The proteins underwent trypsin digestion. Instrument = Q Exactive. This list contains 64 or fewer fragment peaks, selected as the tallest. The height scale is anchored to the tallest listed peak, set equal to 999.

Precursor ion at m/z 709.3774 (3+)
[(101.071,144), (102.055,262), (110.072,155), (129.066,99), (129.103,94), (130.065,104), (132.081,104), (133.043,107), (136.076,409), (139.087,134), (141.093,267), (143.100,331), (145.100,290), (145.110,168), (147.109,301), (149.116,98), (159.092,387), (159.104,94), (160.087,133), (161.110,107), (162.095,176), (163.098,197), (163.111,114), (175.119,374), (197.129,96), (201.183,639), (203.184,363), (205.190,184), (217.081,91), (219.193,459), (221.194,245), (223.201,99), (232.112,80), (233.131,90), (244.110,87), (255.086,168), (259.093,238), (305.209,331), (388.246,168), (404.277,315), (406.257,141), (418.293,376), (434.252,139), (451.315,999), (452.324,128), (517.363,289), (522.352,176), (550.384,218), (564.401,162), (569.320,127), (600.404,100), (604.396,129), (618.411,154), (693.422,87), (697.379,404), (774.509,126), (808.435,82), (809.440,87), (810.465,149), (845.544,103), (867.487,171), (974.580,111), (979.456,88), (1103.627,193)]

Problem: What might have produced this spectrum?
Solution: [iTRAQ8plex]-TYQIGWDTFC[Carbamidomethyl]VK[iTRAQ8plex], secure, 99%

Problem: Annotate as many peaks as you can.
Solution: 101.071: immonium Q, 133.043: immonium C(cam), 136.076: immonium Y, 159.092: immonium W, 305.209: tag ion, 406.257: b1, 451.315: y1, 550.384: y2, 569.320: b2, 697.379: b3, 810.465: b4, 867.487: b5

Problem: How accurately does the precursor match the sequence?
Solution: From the calculated m/z, 709.3782, an error of -1.1 ppm follows.